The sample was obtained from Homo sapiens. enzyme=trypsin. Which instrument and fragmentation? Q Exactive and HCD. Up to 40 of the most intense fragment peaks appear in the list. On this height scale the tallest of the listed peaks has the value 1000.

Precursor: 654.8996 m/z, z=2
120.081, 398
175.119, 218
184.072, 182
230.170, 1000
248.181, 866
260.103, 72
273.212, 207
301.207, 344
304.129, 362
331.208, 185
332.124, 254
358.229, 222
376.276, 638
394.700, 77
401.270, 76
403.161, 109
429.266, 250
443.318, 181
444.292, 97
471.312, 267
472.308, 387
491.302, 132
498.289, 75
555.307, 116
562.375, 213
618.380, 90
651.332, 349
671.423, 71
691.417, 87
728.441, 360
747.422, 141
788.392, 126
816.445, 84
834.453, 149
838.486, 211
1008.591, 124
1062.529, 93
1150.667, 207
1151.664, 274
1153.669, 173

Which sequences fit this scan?
(+229.16)-AGIFQ(+0.98)SVK(+229.16)
Probability correct: 0.99

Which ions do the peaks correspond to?
120.081  immonium F
230.170  tag ion
273.212  a1
301.207  b1
358.229  b2
376.276  y1
443.318  a3
471.312  b3
562.375  y3
618.380  b4
691.417  y4
747.422  b5
816.445  b6-H2O
834.453  b6
838.486  y5
1008.591  y7

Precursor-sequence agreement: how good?
Theory gives m/z 654.9000; the error is then -0.6 ppm.